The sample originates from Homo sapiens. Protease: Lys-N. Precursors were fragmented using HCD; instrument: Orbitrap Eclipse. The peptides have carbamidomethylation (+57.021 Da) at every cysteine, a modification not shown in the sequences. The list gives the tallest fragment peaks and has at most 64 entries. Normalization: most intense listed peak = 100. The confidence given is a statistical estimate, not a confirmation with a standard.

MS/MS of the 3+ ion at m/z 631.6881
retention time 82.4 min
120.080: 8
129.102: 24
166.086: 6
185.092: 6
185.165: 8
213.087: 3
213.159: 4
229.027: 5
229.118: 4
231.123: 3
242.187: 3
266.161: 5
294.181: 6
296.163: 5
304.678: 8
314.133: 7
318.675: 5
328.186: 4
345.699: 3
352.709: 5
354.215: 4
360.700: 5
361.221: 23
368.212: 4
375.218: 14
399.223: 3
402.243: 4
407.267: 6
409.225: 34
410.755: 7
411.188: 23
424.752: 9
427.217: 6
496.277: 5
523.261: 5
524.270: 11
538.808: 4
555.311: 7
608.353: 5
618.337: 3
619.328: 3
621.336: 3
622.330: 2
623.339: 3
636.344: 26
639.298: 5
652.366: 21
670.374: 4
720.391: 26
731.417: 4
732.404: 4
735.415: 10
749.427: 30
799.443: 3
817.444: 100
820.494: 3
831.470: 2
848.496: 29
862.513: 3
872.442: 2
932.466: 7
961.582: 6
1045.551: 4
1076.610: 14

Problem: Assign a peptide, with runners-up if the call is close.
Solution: KHEQILVLDPPTDLKF
Estimated probability: 99%

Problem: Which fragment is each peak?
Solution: imm. F at 120.080 | y1 at 166.086 | internal DP-CO at 185.092 | internal LV-CO at 185.165 | internal DP at 213.087 | internal LV at 213.159 | internal LD at 229.118 | internal LK at 242.187 | b2 at 266.161 | y2 at 294.181 | internal PPT at 296.163 | internal PTD at 314.133 | b5++ at 318.675 | internal VLD at 328.186 | y6++ at 360.700 | b6++ at 375.218 | y3 at 407.267 | y7++ at 409.225 | internal DPPT at 411.188 | b7++ at 424.752 | internal PTDL at 427.217 | b4 at 523.261 | internal PPTDL at 524.270 | b9++ at 538.808 | internal PTDLK at 555.311 | a5 at 608.353 | b5-H2O at 618.337 | y5 at 623.339 | b5 at 636.344 | internal PPTDLK at 652.366 | y6 at 720.391 | b6-H2O at 731.417 | b6-NH3 at 732.404 | b6 at 749.427 | y7 at 817.444 | b7-NH3 at 831.470 | b7 at 848.496 | y8 at 932.466 | b8 at 961.582 | y9 at 1045.551 | b9 at 1076.610